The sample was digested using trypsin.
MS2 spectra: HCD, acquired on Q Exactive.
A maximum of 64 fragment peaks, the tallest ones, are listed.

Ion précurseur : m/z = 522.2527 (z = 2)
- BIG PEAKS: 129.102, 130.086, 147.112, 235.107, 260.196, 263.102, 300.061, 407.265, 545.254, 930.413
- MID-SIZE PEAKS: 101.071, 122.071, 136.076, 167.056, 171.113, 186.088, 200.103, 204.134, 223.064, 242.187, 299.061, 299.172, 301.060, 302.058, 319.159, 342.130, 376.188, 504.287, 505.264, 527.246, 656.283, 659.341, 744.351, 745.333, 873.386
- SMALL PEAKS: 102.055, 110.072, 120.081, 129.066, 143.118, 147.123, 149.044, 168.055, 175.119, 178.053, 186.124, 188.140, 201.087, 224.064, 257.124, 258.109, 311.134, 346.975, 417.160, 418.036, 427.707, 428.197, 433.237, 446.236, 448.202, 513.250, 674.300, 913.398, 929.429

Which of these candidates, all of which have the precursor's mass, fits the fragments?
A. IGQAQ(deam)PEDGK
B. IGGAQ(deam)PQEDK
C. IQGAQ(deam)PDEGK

The peptide is IGQAQ(deam)PEDGK (A).

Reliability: very strong, 98%
Annotated peaks:
101.07	immonium Q
102.06	immonium E
129.10	y1-H2O
130.09	y1-NH3
143.12	a2
147.11	y1
171.11	b2
186.12	y2-H2O
204.13	y2
257.12	int. GQA
299.17	b3
319.16	y3
342.13	int. PED
428.20	y8-H2O 2+
448.20	y4
513.25	precursor-H2O 2+
527.25	y5-H2O
545.25	y5
656.28	y6-H2O
674.30	y6
745.33	y7
873.39	y8
913.40	y9-NH3
930.41	y9